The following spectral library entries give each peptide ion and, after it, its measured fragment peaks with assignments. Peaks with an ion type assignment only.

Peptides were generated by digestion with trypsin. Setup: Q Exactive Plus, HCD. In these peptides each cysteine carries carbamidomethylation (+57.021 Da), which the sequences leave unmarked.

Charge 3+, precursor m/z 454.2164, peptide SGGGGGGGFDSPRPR
117.066 47 a2
120.081 58 imm. F
127.050 10 b2-H2O
145.060 100 b2
172.071 13 internal GGG
175.118 13 y1
184.071 11 b3-H2O
202.083 24 b3
229.094 9 internal GGGG
241.092 10 b4-H2O
272.171 23 y2
306.683 97 y5 2+
494.749 32 y9 2+
508.296 7 y4-NH3
523.262 24 y10 2+
551.770 26 y11 2+
595.328 8 y5-NH3
608.792 13 y13 2+
Est. probability: 0.99